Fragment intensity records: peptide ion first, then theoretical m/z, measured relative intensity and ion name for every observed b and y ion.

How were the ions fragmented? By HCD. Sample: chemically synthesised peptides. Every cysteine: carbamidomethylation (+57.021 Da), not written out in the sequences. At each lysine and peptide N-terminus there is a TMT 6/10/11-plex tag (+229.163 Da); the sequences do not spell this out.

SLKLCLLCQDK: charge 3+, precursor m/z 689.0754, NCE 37
317.202 ; intensité 17 [b1]
376.276 ; intensité 88 [y1]
390.200 ; intensité 5 [y4^2]
394.276 ; intensité 23 [b3^2]
430.286 ; intensité 10 [b2]
450.818 ; intensité 21 [b4^2]
491.303 ; intensité 31 [y2]
530.833 ; intensité 100 [b5^2]
587.375 ; intensité 71 [b6^2]
619.361 ; intensité 30 [y3]
643.917 ; intensité 51 [b7^2]
723.932 ; intensité 17 [b8^2]
779.392 ; intensité 61 [y4]
787.544 ; intensité 8 [b3]
787.962 ; intensité 9 [b9^2]
818.470 ; intensité 9 [y9^2]
845.475 ; intensité 32 [b10^2]
875.012 ; intensité 10 [y10^2]
892.476 ; intensité 31 [y5]
900.628 ; intensité 6 [b4]
1005.560 ; intensité 12 [y6]
1060.659 ; intensité 7 [b5]
1165.591 ; intensité 13 [y7]
1173.743 ; intensité 7 [b6]
1278.675 ; intensité 7 [y8]
1286.827 ; intensité 6 [b7]
1446.858 ; intensité 2 [b8]
1689.943 ; intensité 1 [b10]

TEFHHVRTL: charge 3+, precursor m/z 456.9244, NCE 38
132.102 ; intensité 6 [y1]
233.150 ; intensité 5 [y2]
313.193 ; intensité 45 [y5^2]
331.218 ; intensité 15 [b1]
372.698 ; intensité 5 [b4^2]
381.722 ; intensité 11 [y6^2]
389.251 ; intensité 15 [y3]
441.227 ; intensité 10 [b5^2]
455.256 ; intensité 2 [y7^2]
460.260 ; intensité 100 [b2]
488.319 ; intensité 58 [y4]
490.761 ; intensité 3 [b6^2]
607.329 ; intensité 71 [b3]
625.378 ; intensité 71 [y5]
744.388 ; intensité 26 [b4]
762.437 ; intensité 8 [y6]

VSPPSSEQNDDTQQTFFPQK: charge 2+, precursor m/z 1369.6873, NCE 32
329.239 ; intensité 20 [b1]
376.276 ; intensité 20 [y1]
416.271 ; intensité 32 [b2]
504.334 ; intensité 3 [y2]
513.323 ; intensité 2 [b3]
601.387 ; intensité 100 [y3]
697.408 ; intensité 4 [b5]
748.456 ; intensité 25 [y4]
784.440 ; intensité 4 [b6]
895.524 ; intensité 10 [y5]
913.483 ; intensité 6 [b7]
996.572 ; intensité 7 [y6]
1041.541 ; intensité 3 [b8]
1124.630 ; intensité 4 [y7]
1155.584 ; intensité 2 [b9]
1162.056 ; intensité 12 [y18^2]
1205.572 ; intensité 2 [y19^2]
1252.689 ; intensité 2 [y8]
1270.611 ; intensité 6 [b10]
1353.736 ; intensité 6 [y9]
1385.638 ; intensité 5 [b11]
1468.763 ; intensité 2 [y10]

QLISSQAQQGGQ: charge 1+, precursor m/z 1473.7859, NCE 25
358.229 ; intensité 18 [b1]
389.178 ; intensité 7 [y4]
471.313 ; intensité 39 [b2]
584.397 ; intensité 100 [b3]
671.429 ; intensité 46 [b4]
758.461 ; intensité 30 [b5]
886.520 ; intensité 76 [b6]
890.396 ; intensité 7 [y9]
957.557 ; intensité 85 [b7]
1003.480 ; intensité 6 [y10]
1085.615 ; intensité 95 [b8]
1116.564 ; intensité 8 [y11]
1213.674 ; intensité 83 [b9]
1270.695 ; intensité 31 [b10]
1327.717 ; intensité 27 [b11]